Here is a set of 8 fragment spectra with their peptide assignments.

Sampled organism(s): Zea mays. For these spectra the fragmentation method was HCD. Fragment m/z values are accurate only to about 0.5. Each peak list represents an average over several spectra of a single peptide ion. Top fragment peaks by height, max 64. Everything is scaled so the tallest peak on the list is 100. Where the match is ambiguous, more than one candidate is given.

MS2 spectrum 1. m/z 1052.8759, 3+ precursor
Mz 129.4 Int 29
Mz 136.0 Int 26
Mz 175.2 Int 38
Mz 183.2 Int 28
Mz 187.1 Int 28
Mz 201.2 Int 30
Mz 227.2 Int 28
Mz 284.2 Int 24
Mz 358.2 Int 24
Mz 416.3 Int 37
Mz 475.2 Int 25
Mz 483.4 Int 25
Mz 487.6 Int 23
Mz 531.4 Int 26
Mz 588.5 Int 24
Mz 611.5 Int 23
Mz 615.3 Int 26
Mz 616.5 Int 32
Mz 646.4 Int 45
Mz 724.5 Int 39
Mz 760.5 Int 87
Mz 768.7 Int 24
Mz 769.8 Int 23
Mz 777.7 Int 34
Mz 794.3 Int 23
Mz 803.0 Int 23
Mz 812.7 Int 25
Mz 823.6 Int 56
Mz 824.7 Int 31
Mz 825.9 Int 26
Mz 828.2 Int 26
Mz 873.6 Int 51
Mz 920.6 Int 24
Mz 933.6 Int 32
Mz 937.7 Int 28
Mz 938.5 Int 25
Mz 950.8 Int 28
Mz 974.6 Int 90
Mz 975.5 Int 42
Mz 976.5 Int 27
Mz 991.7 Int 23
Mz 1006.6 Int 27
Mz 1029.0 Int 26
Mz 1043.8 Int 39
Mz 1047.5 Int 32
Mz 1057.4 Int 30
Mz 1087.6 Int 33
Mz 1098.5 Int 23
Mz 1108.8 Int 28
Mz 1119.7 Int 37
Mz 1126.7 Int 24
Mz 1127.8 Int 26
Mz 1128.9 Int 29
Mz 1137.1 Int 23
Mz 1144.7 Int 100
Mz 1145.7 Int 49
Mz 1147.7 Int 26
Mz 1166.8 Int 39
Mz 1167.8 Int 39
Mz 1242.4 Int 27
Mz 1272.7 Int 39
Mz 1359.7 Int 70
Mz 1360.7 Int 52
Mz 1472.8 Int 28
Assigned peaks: 175.2 (y1 +R); 416.3 (y3 +LQ); 531.4 (y4 +D); 646.4 (y5 +D); 760.5 (y6 +N); 873.6 (y7 +L); 974.6 (y8 +T); 1087.6 (y9 +L); 1144.7 (y10 +G); 1272.7 (y11 +Q); 1359.7 (y12 +S); 1472.8 (y13 +L); 483.4 (b4); 611.5 (b5 +Q); 724.5 (b6 +L); 823.6 (b7 +V); 937.7 (b8 +N); 1126.7 (y10-H2O); 920.6 (b8-NH3); 1006.6 (b9-H2O); 777.7 (b14-H2O 2+); 824.7 (b7 13C); 975.5 (y8 13C); 1145.7 (y10 13C); 1360.7 (y12 13C)
Candidate peptides:
#1 QRVVQLVNSTSDEDLLSQGLTLNDDLQR - 99%
Modified residues: none
Elemental formula: C131H222N40O50
Order taken from the database: Q1-V4, S9-L15, L26-Q27

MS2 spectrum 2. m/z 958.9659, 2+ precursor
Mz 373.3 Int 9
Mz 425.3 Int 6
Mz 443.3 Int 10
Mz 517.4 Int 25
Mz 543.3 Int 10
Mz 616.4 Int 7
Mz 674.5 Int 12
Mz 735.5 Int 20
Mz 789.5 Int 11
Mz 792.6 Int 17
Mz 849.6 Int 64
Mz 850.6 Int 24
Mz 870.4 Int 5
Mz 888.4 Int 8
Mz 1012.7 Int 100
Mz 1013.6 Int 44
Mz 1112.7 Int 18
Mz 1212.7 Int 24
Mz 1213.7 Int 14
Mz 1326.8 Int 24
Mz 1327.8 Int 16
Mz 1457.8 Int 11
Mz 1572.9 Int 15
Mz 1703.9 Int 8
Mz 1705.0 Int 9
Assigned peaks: 373.3 (y3 +LIK); 517.4 (y5 +GS); 735.5 (y7 +FA); 792.6 (y8 +G); 849.6 (y9 +G); 425.3 (y9 2+); 1012.7 (y10 +Y); 1212.7 (y12 +TV); 1326.8 (y13 +N); 1457.8 (y14 +M); 1572.9 (y15 +D); 1703.9 (y16 +M); 443.3 (b4-NH3); 789.5 (b7-NH3); 888.4 (b8-NH3); 850.6 (y9 13C); 1013.6 (y10 13C); 1213.7 (y12 13C); 1327.8 (y13 13C); 1705.0 (y16 13C)
Candidate peptides:
#1 NVMDMNTVYGGFAGSLIK - 99%
Modified residues: none
Elemental formula: C84H133N21O26S2
Order taken from the database: N1-V2, T7-V8, F12-A13, G14-S15, L16-K18

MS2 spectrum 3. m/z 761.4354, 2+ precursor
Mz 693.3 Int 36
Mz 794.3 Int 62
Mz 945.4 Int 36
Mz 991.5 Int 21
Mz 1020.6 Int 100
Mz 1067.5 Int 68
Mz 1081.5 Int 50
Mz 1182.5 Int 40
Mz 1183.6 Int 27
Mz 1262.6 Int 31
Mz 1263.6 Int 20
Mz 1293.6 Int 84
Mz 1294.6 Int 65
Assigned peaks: 1081.5 (y10); 1182.5 (y11 +T); 693.3 (b6); 991.5 (b9 +LAN); 1262.6 (b12 +AAE); 1183.6 (y11 13C); 1263.6 (b12 13C)
Candidate peptides:
#1 LLLTHDLANAAELK - 90%
Modified residues: none
Elemental formula: C68H116N18O21
Order taken from the database: H5-D6, L7-N9, A10-E12, L13-K14

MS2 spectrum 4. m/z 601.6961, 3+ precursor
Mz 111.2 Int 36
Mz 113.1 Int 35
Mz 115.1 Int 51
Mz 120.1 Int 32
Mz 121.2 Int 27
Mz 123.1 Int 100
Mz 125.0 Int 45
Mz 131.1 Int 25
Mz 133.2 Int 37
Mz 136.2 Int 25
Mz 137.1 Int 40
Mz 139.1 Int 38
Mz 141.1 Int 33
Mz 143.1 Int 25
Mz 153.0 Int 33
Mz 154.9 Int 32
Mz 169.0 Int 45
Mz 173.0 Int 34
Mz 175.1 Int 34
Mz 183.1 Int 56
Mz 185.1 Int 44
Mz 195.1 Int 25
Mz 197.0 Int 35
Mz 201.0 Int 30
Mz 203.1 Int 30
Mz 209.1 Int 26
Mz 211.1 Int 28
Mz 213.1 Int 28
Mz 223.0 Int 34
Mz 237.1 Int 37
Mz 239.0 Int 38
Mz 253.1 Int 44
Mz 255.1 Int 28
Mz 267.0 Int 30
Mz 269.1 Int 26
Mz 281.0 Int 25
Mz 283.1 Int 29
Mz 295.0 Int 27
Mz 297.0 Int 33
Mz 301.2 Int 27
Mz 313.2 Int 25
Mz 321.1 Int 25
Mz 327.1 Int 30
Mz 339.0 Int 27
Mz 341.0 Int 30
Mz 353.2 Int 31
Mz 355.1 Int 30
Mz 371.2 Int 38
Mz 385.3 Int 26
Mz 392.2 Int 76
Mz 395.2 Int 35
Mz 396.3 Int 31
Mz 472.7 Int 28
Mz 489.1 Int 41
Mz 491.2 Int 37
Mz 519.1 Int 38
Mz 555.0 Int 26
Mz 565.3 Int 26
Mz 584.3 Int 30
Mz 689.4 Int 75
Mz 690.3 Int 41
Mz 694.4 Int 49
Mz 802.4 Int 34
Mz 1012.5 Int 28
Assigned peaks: 175.1 (y1 +R); 489.1 (y4 +SNL); 689.4 (y6 +SI); 802.4 (y7 +L); 1012.5 (y9 +PL); 211.1 (b2 +PI); 395.2 (b4 +AL); 565.3 (b6 +LG); 694.4 (b7 +E); 385.3 (y3-NH3); 183.1 (a2); 690.3 (y6 13C)
Candidate peptides:
#1 PIALLGEPPLLSISNLR - 99%
Modified residues: none
Elemental formula: C83H143N21O23
Order taken from the database: P1-I2, A3-L4, L5-G6, P9-L10, S12-I13, S14-L16

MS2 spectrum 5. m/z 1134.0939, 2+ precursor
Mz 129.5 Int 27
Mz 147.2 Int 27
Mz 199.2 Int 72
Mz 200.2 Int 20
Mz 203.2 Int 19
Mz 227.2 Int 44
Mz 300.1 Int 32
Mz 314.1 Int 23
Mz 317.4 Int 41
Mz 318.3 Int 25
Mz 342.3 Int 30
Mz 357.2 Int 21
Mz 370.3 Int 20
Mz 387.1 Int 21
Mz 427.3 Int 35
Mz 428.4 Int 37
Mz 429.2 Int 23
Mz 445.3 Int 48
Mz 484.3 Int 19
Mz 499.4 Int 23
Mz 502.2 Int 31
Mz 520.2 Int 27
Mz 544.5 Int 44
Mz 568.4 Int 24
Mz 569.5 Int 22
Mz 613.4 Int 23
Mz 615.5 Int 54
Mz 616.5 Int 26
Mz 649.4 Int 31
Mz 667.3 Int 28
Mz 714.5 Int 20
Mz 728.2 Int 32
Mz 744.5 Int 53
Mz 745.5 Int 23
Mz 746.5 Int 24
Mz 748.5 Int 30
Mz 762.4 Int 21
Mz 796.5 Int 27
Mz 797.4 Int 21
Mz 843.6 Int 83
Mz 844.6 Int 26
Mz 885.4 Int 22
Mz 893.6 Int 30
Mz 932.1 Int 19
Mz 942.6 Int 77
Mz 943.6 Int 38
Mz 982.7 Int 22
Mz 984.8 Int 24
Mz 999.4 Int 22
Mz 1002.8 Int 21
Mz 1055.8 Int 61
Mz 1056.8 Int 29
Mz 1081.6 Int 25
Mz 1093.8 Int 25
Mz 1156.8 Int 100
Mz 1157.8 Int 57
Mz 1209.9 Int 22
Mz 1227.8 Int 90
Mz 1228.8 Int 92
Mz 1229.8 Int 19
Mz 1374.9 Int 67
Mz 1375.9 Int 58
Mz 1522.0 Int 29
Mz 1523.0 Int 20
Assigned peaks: 147.2 (y1 +K); 317.4 (y3 +AV); 445.3 (y4 +Q); 544.5 (y5 +V); 615.5 (y6 +A); 744.5 (y7 +E); 843.6 (y8 +V); 942.6 (y9 +V); 1055.8 (y10 +L); 1156.8 (y11 +T); 1227.8 (y12 +A); 1374.9 (y13 +F); 1522.0 (y14 +F); 227.2 (b2 +LI); 342.3 (b3 +N[Deamidated]); 746.5 (b7); 893.6 (b8 +F); 428.4 (y4-NH3); 1209.9 (y12-H2O); 613.4 (b6-H2O); 199.2 (a2); 616.5 (y6 13C); 745.5 (y7 13C); 844.6 (y8 13C); 943.6 (y9 13C); 1056.8 (y10 13C); 1157.8 (y11 13C); 1375.9 (y13 13C); 1523.0 (y14 13C)
Candidate peptides:
#1 LIN[Deamidated]SDSDFFATLVVEAVQAVK - 99%
Modified residues: deamidation on N3
Elemental formula: C103H163N23O34
Order taken from the database: S4-D7, A19-V20

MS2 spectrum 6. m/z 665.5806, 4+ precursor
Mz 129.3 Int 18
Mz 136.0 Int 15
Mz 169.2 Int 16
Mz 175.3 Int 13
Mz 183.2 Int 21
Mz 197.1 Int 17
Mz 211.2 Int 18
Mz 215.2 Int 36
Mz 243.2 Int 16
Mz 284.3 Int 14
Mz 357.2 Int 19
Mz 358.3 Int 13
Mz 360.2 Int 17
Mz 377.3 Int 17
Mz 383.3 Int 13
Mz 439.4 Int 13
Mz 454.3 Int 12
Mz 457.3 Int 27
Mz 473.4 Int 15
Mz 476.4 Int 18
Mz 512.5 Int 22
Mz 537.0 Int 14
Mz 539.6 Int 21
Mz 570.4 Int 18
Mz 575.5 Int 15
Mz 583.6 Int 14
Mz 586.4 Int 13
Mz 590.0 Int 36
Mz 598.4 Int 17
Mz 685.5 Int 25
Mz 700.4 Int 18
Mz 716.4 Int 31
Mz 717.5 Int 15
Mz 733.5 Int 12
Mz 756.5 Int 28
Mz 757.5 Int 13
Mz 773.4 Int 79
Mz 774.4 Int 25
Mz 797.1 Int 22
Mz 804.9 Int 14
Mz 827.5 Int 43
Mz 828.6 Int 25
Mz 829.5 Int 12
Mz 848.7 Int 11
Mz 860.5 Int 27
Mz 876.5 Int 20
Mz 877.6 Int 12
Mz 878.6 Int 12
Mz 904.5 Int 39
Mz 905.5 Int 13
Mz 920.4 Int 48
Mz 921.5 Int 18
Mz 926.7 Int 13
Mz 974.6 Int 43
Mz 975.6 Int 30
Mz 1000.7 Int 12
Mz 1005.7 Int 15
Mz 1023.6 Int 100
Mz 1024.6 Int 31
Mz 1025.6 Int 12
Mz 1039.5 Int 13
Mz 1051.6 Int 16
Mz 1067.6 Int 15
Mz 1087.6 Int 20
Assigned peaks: 284.3 (y2 +HK); 383.3 (y3 +V); 598.4 (y5 +SQ); 685.5 (y6 +S); 827.5 (y8 +AA); 926.7 (y9 +V); 1023.6 (y10 +P); 512.5 (y10 2+); 878.6 (y16 2+); 586.4 (y16 3+); 357.2 (b3 +RAE); 454.3 (b4 +P); 716.4 (b6 +FD); 773.4 (b7 +G); 904.5 (b8 +M); 1051.6 (b9 +F); 1005.7 (y10-H2O); 211.2 (b2-NH3); 876.5 (a8); 756.5 (y7 or y14 2+); 717.5 (b6 13C); 774.4 (b7 13C); 828.6 (y8 13C); 905.5 (b8 13C); 1024.6 (y10 13C)
Candidate peptides:
#1 RAEPFDGMFPLM[Oxidation]DLPVAASSQVHK - 90%
#2 RAEPFDGM[Oxidation]FPLMDLPVAASSQVHK - 10%
Modified residues: oxidation on M12
Elemental formula: C118H183N31O35S2
Order taken from the database: R1-E3, F5-D6, P10-L14, S20-Q21, H23-K24

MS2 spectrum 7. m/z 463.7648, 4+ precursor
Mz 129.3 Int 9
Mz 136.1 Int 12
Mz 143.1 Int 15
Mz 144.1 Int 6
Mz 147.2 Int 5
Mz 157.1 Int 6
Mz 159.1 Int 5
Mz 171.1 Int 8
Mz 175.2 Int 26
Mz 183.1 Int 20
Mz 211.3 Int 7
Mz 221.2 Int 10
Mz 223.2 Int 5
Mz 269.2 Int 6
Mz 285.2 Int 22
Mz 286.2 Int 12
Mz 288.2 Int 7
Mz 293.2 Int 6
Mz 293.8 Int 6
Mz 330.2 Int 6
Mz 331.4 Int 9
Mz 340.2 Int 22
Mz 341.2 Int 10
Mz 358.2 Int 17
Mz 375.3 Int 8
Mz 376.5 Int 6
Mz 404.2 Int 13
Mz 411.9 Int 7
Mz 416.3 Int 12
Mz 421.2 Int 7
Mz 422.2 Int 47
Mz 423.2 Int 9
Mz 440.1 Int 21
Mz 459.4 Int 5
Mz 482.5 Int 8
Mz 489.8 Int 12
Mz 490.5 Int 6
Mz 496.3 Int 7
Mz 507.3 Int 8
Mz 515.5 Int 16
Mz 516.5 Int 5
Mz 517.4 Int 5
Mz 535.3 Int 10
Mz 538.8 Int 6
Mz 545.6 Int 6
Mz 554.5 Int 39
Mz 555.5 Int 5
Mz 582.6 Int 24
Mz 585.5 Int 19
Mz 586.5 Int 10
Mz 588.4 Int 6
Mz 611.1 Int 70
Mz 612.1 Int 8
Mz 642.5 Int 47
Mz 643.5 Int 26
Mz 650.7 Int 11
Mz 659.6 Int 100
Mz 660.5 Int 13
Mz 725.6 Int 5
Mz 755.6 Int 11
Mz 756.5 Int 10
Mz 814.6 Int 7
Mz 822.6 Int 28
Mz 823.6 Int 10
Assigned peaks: 175.2 (y1 +R); 288.2 (y2 +L); 515.5 (y4 +NL); 725.6 (y6 +PL); 822.6 (y7 +P); 411.9 (y7 2+); 489.8 (y8 2+ +R); 554.5 (y9 2+ +E); 611.1 (y10 2+ +L); 659.6 (y11 2+ +P); 285.2 (b2 +M[Oxidation]H); 143.1 (b2 2+); 422.2 (b3 +H); 535.3 (b4 +I); 157.1 (y1-H2O); 404.2 (b3-H2O); 423.2 (b3 13C); 516.5 (y4 13C); 823.6 (y7 13C)
Candidate peptides:
#1 M[Oxidation]HHIPLERPPLNLLR - 99%
Modified residues: oxidation on M1
Elemental formula: C83H138N26O20S
Order taken from the database: M1-H2, P10-L11, N12-L13

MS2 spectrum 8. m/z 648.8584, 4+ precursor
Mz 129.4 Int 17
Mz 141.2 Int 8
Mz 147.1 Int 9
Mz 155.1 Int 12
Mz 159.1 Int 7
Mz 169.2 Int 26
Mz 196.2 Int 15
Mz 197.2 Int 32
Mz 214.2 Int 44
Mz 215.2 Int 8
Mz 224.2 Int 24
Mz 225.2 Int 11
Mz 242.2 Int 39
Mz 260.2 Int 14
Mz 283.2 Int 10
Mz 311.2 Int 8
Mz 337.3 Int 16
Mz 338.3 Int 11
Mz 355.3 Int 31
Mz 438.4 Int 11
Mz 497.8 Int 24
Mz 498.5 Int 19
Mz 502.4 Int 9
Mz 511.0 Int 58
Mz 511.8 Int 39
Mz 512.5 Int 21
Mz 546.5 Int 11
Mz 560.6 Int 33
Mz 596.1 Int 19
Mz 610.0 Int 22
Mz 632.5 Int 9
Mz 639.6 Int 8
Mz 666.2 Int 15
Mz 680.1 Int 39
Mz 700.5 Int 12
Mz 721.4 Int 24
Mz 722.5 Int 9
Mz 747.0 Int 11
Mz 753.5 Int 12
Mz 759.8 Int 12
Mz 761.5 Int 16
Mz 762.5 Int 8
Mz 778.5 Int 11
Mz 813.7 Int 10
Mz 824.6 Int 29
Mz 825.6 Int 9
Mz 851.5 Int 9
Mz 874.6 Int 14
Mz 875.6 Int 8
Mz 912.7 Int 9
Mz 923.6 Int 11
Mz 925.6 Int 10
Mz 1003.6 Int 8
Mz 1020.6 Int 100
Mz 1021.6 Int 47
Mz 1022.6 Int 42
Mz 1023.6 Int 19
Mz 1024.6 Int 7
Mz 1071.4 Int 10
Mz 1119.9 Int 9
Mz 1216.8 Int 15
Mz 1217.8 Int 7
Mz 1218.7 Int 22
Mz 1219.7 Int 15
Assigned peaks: 147.1 (y1 +K); 260.2 (y2 +L); 502.4 (y4 +LE); 639.6 (y5 +H); 753.5 (y6 +N); 824.6 (y7 +A); 923.6 (y8 +V); 1020.6 (y9 +P); 511.0 (y9 2+); 560.6 (y10 2+ +V); 1216.8 (y11 +P); 759.8 (y14 2+ +PGF); 1071.4 (y20 2+); 747.0 (y21 3+ +P); 242.2 (b2 +QL); 355.3 (b3 +I); 778.5 (b8); 311.2 (y5-H2O 2+); 1003.6 (y9-NH3); 224.2 (b2-H2O); 337.3 (b3-H2O); 761.5 (b8-NH3); 680.1 (b13-H2O 2+); 214.2 (a2); 1119.9 (y21 2+ or y10); 762.5 (b8-NH3 13C); 825.6 (y7 13C); 1021.6 (y9 13C); 1217.8 (y11 13C)
Candidate peptides:
#1 QLIPGGVLC[Carbamidomethyl]HPGFPVPVANHLELK - 99%
Modified residues: carbamidomethylation on C9
Elemental formula: C120H190N32O30S
Order taken from the database: Q1-L2, G5-L8, C9-H10, P11-F13, L21-E22